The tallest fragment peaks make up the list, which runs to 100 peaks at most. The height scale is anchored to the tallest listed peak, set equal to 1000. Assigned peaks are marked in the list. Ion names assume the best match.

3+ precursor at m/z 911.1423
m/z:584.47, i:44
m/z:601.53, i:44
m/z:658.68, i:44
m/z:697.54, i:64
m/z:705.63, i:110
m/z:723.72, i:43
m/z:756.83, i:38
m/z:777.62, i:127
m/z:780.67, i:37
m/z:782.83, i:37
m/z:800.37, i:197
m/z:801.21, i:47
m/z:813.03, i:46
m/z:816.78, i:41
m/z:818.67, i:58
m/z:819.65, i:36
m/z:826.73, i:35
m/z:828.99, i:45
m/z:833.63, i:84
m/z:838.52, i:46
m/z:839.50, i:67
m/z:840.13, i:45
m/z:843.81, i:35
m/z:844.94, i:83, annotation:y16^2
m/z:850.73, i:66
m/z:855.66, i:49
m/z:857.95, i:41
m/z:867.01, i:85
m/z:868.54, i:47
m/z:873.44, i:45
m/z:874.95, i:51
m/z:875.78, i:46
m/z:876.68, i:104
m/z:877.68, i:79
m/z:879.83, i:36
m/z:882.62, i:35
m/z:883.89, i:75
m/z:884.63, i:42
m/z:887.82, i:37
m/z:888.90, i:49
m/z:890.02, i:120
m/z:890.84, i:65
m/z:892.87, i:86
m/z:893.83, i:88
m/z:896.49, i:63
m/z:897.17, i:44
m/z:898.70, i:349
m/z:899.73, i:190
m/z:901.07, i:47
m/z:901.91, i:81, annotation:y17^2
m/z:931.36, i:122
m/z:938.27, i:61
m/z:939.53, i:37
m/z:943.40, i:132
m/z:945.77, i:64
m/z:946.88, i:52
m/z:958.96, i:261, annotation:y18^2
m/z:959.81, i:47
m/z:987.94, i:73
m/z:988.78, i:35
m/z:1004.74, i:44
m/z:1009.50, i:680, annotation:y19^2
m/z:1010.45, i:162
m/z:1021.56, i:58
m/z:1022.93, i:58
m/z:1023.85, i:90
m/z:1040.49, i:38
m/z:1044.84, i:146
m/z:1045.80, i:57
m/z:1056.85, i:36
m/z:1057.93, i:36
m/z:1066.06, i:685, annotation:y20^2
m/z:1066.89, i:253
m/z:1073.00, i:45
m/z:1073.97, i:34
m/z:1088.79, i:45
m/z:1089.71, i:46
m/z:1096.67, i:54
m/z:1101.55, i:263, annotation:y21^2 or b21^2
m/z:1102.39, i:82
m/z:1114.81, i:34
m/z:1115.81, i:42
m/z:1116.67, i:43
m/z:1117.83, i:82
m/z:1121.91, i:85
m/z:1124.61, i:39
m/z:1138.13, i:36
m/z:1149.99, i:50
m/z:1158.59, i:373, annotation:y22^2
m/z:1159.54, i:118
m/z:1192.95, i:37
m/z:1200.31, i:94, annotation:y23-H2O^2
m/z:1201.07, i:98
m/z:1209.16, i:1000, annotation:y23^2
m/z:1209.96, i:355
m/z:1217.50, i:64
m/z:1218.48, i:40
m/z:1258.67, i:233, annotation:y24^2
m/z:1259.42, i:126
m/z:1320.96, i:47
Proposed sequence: NTVTNALTDLQ[Deamidated]VSGLFFAIGHEPASK, toss-up
Neutral mass: 2730.405 Da

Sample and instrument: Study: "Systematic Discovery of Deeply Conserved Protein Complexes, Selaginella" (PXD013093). Sample source (organism): Selaginella moellendorffii. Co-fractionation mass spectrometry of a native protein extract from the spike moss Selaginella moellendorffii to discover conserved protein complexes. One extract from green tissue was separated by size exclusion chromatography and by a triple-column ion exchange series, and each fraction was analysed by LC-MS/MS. Conditions of this sample: run type: fraction series; material: green tissue; extract: native protein extract, size exclusion chromatography; fraction: SEC fraction 26. Protease for the digest: trypsin. Spectrometer: Orbitrap Fusion Lumos. Fragment masses are of low resolution, good to about 0.5 m/z.